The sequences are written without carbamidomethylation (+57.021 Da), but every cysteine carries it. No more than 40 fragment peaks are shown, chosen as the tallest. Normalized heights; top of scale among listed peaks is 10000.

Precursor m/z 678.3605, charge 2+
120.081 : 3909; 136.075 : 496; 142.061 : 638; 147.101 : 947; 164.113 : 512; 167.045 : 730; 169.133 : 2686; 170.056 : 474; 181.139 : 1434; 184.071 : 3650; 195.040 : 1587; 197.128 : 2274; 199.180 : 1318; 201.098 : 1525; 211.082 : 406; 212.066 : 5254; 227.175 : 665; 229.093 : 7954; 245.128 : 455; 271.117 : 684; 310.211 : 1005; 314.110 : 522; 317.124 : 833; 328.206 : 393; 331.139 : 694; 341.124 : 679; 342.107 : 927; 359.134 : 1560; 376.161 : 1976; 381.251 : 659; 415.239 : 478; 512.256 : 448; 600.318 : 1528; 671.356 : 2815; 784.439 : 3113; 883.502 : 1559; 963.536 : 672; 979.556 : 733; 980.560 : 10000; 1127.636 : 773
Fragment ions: 181.139 [y1] | 328.206 [y2] | 415.239 [y3] | 600.318 [y5] | 671.356 [y6] | 784.439 [y7] | 883.502 [y8] | 980.560 [y9] | 1127.636 [y10] | 229.093 [b2] | 376.161 [b3] | 164.113 [y1-NH3] | 512.256 [y4-NH3] | 963.536 [y9-NH3] | 211.082 [b2-H2O] | 212.066 [b2-NH3] | 359.134 [b3-NH3] | 201.098 [a2] | 169.133 [internal-PV-CO] | 197.128 [internal-PV] | 245.128 [internal-FP] | 310.211 [internal-PVL] | 381.251 [internal-PVLA] | 120.081 [imm F]
Rank 1: NNFPVLAANSFR[Label:13C(6)]
Reliability: very strong, 99%
Also possible: nothing close
Modifications: a heavy SILAC label on R12; Chemical formula: C55[13C]6H92N18O17; Calculated mass: 1354.7089 Da; Error: -1.8 ppm; Matched intensity: 77%; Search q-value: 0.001; Measured neutral mass: 1354.706 Da

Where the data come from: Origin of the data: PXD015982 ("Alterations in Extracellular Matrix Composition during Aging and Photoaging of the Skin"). The sample under study is from Homo sapiens. Experimental condition: material: skin, inner arm (sun-protected). Digested with trypsin. Spectra were acquired on LTQ Orbitrap Velos.